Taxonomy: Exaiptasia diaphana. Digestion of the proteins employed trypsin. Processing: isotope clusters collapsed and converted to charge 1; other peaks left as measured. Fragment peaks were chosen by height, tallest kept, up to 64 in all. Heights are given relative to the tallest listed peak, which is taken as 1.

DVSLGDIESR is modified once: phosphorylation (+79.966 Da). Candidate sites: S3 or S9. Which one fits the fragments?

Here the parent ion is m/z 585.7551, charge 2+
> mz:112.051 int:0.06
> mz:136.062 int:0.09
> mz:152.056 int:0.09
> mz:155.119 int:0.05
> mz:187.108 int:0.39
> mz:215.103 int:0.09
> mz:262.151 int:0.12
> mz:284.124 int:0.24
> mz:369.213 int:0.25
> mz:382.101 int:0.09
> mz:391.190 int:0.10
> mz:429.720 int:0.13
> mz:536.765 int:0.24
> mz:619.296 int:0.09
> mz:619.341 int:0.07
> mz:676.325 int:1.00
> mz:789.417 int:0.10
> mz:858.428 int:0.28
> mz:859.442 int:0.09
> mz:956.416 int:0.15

The site is S3, that is, DVS(ph)LGDIESR. Ion(s) y2 at 262.151, y6 at 676.325 and y7 at 789.417: match for S3, no match for S9.

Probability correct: 99%
Marked peaks:
187.108 a2
215.103 b2
262.151 y2
284.124 b3-H3PO4
382.101 b3
391.190 y3
429.720 y8-H3PO4++
536.765 p-H3PO4++
619.296 y5
676.325 y6
789.417 y7
858.428 y8-H3PO4
859.442 y8-H3PO4 M+1
956.416 y8